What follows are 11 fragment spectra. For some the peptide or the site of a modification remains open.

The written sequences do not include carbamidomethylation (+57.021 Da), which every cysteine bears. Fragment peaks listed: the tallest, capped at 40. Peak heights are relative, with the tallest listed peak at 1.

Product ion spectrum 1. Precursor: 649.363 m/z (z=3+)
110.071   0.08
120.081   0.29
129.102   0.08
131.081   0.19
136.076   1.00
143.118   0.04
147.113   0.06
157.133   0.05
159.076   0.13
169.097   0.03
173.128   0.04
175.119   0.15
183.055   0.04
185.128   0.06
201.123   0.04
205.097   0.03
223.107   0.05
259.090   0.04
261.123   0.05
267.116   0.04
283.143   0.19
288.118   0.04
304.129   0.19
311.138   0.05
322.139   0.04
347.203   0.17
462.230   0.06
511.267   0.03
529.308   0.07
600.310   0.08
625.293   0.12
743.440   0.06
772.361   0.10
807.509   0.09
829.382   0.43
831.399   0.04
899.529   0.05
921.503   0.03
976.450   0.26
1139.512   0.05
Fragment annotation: 110.071 immonium H, 129.102 y1-H2O, 131.081 a2, 136.076 immonium Y, 147.113 y1, 159.076 b2, 288.118 b3, 511.267 int. PYLH, 772.361 b7-H2O, 807.509 y7, 921.503 y16-NH3^2
Possible sequences:
1. SAEELPYLHVPLHTVIK 0.90
PTMs: none

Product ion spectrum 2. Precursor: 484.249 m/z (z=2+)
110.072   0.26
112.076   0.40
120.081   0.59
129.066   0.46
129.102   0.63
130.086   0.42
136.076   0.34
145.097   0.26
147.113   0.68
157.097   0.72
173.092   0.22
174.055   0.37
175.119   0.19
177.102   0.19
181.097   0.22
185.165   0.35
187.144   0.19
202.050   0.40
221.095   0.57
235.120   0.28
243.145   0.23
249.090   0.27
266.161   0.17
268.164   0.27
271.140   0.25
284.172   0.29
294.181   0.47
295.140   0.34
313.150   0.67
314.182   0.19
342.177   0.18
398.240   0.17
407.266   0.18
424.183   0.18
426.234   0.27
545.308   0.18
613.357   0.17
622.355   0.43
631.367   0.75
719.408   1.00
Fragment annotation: 120.081 immonium F, 129.102 y1-H2O, 130.086 y1-NH3, 147.113 y1, 221.095 a2, 249.090 b2, 268.164 y4^2, 294.181 y2, 295.140 int. PSQ-H2O, 313.150 int. PSQ, 407.266 y3, 426.234 int. PSQI, 622.355 y5, 719.408 y6
Possible sequences:
1. M[+15.9949]TPSQIFK 0.99
PTMs: oxidation on M1

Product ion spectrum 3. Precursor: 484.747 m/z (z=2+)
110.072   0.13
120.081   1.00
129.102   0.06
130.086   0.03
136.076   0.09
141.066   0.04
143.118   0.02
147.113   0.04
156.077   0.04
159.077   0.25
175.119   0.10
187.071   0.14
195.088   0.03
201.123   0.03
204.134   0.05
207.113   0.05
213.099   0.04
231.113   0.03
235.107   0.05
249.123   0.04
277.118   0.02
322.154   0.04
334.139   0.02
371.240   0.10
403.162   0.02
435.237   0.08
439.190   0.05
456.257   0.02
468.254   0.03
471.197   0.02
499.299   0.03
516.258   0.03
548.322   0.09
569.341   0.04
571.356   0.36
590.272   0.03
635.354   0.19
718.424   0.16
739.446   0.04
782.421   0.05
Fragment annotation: 120.081 immonium F, 159.077 a2, 175.119 y1, 187.071 b2, 201.123 int. SL, 207.113 int. FS-CO, 235.107 int. FS, 322.154 y2, 334.139 b3, 371.240 y3-CH4SO, 403.162 b4-H2O, 435.237 y3, 548.322 y4, 571.356 y5-CH4SO, 635.354 y5, 718.424 y6-CH4SO, 782.421 y6
Possible sequences:
1. DAFSLLM[+15.9949]R 0.99
PTMs: oxidation on M7

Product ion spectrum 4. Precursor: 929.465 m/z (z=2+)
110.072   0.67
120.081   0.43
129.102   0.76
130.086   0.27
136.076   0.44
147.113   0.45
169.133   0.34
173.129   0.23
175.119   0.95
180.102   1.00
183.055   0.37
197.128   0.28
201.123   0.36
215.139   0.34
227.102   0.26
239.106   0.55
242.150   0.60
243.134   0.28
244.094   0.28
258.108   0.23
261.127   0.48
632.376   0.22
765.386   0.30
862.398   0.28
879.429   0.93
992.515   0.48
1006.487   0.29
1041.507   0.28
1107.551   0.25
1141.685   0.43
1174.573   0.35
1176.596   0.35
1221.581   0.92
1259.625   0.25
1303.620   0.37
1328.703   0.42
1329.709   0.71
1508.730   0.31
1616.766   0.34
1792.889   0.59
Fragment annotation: 175.119 y1, 242.150 b2, 1174.573 y10, 1303.620 y11, 1616.766 y14
Possible sequences:
1. IQAELEDTNIDLEAQR 0.90
PTMs: none

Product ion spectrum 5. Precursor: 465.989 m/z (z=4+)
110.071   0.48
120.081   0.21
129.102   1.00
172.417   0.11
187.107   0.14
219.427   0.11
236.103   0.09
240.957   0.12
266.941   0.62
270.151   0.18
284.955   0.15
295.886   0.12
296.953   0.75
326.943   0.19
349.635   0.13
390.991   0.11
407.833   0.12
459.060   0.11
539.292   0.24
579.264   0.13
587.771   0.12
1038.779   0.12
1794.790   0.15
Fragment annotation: 120.081 immonium F, 129.102 y1-H2O, 539.292 b10^2
Possible sequences:
1. KVAENAVTTYFDEVFK 0.60
2. anything else 0.40

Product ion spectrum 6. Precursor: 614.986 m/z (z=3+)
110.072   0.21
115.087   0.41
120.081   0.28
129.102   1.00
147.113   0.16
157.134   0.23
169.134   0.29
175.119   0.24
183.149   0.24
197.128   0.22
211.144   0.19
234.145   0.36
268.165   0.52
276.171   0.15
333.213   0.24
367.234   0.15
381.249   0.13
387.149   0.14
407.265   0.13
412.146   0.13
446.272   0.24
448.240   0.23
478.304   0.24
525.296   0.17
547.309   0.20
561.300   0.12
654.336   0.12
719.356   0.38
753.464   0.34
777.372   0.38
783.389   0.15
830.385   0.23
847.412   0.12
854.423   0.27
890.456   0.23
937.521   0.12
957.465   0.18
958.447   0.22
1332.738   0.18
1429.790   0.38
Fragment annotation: 175.119 y1, 446.272 y4, 561.300 y5, 777.372 y7, 783.389 b7, 854.423 b8, 890.456 y8
Possible sequences:
1. KEEPVAEAVLSEDGTLR 0.99
PTMs: none

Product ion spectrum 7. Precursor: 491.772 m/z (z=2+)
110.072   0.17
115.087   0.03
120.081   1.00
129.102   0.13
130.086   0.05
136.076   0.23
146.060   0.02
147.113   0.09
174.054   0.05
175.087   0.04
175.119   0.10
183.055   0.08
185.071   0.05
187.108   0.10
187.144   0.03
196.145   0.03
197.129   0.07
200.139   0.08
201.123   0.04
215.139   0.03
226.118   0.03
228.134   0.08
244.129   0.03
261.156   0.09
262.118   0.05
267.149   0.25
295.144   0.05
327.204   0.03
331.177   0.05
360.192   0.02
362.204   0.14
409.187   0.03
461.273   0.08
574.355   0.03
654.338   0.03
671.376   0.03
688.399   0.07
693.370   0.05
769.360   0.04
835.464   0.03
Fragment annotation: 120.081 immonium F, 129.102 y1-H2O, 130.086 y1-NH3, 147.113 y1, 200.139 int. NI-CO, 201.123 int. VT, 228.134 int. NI, 244.129 y2-NH3, 261.156 y2, 262.118 int. FN, 267.149 a2, 295.144 b2, 327.204 int. NIV, 362.204 y3, 409.187 b3, 461.273 y4, 574.355 y5, 671.376 y6-NH3, 688.399 y6, 835.464 y7
Possible sequences:
1. FFNIVTNK 0.99
PTMs: none

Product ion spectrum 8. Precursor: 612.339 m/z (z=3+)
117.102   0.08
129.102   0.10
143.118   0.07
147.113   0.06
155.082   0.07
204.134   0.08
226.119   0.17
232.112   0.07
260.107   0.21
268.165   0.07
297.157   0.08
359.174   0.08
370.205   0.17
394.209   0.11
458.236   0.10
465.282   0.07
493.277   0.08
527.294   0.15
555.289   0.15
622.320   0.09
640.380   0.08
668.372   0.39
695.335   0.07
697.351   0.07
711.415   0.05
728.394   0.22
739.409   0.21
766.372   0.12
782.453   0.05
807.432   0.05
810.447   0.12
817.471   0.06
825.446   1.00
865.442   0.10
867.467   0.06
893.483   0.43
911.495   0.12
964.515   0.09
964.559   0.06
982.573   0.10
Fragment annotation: 129.102 y1-H2O, 147.113 y1, 204.134 y2, 297.157 int. PAQ, 370.205 b7^2, 394.209 int. PPAQ, 458.236 b4, 493.277 int. PPAQV, 527.294 a5, 555.289 b5, 622.320 int. PPAQVE, 640.380 a6, 668.372 b6, 711.415 a7, 728.394 y7, 739.409 b7, 782.453 a8, 807.432 y8-H2O, 810.447 b8, 825.446 y8, 893.483 b9-H2O, 911.495 b9
Possible sequences:
1. RVDSPIAATVPPAQVEGK 0.99
PTMs: none

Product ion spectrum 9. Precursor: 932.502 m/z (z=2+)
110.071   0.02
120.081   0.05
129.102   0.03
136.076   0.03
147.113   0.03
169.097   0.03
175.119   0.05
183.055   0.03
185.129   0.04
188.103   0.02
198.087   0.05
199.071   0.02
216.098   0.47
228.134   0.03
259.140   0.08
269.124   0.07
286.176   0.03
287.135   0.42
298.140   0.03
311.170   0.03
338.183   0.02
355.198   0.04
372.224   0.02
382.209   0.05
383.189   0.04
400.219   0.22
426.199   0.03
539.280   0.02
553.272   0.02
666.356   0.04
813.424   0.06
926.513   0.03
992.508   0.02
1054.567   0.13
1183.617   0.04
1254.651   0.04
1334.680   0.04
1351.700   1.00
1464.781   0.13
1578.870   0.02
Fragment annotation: 120.081 immonium F, 136.076 immonium Y, 169.097 int. PA, 175.119 y1, 185.129 int. AL, 188.103 a2, 198.087 b2-H2O, 199.071 b2-NH3, 216.098 b2, 259.140 a3, 269.124 b3-H2O, 286.176 int. TAL, 287.135 b3, 298.140 int. PAE, 338.183 y2, 372.224 a4, 382.209 b4-H2O, 383.189 b4-NH3, 400.219 b4, 426.199 int. PAEGA, 539.280 int. PAEGAL, 553.272 y4, 666.356 y5, 813.424 y6, 926.513 y7, 1054.567 y9, 1183.617 y10, 1254.651 y11, 1334.680 y12-NH3, 1351.700 y12, 1464.781 y13
Possible sequences:
1. NTALLPAEGALFLTNYR 0.99
PTMs: none

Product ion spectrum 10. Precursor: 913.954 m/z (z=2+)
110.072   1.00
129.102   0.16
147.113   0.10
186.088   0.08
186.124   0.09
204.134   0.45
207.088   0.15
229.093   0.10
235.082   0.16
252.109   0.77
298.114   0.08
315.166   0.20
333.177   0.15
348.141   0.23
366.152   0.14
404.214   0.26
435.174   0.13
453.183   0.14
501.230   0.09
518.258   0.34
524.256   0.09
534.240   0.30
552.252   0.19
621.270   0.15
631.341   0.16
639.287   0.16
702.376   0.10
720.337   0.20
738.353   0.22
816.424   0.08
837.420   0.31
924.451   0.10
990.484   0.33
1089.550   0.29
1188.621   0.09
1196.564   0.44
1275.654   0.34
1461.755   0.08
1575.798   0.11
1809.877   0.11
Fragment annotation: 110.072 immonium H, 129.102 y1-H2O, 147.113 y1, 186.088 int. NA, 186.124 y2-H2O, 204.134 y2, 229.093 int. NN, 235.082 b2-NH3, 252.109 b2, 315.166 y3-H2O, 333.177 y3, 348.141 b3-H2O, 366.152 b3, 404.214 y4, 435.174 b4-H2O, 453.183 b4, 501.230 y5-NH3, 518.258 y5, 524.256 a5, 534.240 b5-H2O, 552.252 b5, 621.270 b6-H2O, 631.341 y6, 639.287 b6, 702.376 y7, 720.337 b7-H2O, 738.353 b7, 816.424 y8, 837.420 b8, 924.451 b9, 990.484 y10, 1089.550 y11, 1188.621 y12, 1196.564 b12, 1275.654 y13, 1461.755 y15, 1575.798 y16
Possible sequences:
1. HNNSVSVVSSNALNAEGK 0.99
PTMs: none

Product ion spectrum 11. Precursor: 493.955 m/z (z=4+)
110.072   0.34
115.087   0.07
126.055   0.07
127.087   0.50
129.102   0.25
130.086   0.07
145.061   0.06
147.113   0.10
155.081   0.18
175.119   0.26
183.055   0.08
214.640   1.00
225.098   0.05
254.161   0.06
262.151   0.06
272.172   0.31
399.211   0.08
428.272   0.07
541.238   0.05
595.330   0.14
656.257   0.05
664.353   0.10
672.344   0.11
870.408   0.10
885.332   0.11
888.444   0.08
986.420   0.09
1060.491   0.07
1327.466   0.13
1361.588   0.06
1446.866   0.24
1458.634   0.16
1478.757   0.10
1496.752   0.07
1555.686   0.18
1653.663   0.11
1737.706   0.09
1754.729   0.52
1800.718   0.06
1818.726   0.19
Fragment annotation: 127.087 a2, 155.081 b2, 175.119 y1, 214.640 y3^2, 428.272 y3, 541.238 int. PGRDD, 672.344 y5, 870.408 y7-CH4SO, 1754.729 y15-CH4SO, 1800.718 y15-H2O, 1818.726 y15
Possible sequences:
1. GPPGRDDDNDM[+15.9949]DEDPRR 0.90
PTMs: oxidation on M11

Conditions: The study's record names Spodoptera frugiperda and Trichoplusia ni. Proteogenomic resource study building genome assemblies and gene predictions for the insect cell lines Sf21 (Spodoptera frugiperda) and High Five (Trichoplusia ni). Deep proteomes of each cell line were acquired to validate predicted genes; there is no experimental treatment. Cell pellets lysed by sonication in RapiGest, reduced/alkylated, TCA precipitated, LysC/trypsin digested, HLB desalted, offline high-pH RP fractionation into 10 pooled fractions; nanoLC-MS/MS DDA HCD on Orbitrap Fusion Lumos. For digestion, trypsin was used. Fragment m/z values are singly charged equivalents where a charge could be assigned, and as recorded otherwise.